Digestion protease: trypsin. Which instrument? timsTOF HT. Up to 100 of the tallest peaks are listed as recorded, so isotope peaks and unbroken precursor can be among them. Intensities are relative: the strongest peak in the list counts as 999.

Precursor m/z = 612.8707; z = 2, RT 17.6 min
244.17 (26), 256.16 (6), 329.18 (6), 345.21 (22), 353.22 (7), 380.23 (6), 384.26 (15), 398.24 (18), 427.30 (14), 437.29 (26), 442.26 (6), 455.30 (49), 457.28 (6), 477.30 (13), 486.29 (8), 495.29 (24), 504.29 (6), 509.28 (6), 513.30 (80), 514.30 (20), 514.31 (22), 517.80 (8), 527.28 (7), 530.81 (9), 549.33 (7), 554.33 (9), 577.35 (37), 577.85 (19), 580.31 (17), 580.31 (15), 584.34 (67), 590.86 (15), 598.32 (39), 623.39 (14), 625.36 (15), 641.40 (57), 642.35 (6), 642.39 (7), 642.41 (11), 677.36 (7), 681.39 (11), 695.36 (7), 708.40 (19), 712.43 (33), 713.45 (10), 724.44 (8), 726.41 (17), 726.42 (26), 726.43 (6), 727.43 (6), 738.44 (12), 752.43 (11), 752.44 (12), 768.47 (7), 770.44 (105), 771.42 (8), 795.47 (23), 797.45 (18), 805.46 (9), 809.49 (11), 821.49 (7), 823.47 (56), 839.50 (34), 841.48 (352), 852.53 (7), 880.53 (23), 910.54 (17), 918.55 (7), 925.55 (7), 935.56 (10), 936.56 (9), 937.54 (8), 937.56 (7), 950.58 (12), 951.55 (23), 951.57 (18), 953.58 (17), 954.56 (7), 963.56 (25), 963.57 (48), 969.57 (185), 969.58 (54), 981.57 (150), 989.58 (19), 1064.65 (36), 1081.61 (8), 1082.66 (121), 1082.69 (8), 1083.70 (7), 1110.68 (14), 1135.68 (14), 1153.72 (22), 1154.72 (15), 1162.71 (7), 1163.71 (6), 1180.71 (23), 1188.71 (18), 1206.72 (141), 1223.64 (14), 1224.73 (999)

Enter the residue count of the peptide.
It has 12 residues.

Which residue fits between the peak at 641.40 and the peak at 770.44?
The two peaks differ by 129.04; this matches glutamate (E), residue mass 129.04.

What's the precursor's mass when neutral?
Neutral mass = 2 × (m/z − 1.00728) = 1223.727 Da.

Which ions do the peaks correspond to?
y2 +PK (244.17) | y3 +T (345.21) | y5 +PA (513.30) | y6 +K (641.40) | y7 +E (770.44) | y8 +A (841.48) | y9 +K (969.57) | y10 +L (1082.66) | y11^2 +A (577.35) | b4 (384.26) | b5 +A (455.30) | b6 +E (584.34) | b7 +K (712.43) | b8 +P (809.49) | b9 +A (880.53) | b10 +T (981.57) | y4-H2O (398.24) | y5-H2O (495.29) | y6-H2O (623.39) | y7-H2O (752.43) | y8-H2O (823.47) | y10-H2O (1064.65) | y11-H2O (1135.68) | b5-H2O (437.29) | b10-H2O (963.56) | b11-H2O^2 (530.81) | a5 (427.30) | a9 (852.53) | a10 (953.58) | p (1224.73) | internal KAE (329.18) | internal LKAE (442.26) | internal KAEK (457.28) | y5 iso1 (514.30) | y11^2 iso1 (577.85) | y6 iso1 (642.41)

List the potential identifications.
#1 AALKAEKPATPK	99%

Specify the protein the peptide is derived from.
Uncharacterized protein (D1632_05180, A0A3M7LE49), residues 155 to 166; it is shared, with other genes numbering 1.

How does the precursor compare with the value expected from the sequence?
Using the theoretical m/z of 612.8692, one obtains an error of +2.5 ppm.

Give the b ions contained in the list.
b4, b5, b6, b7, b8, b9 and b10.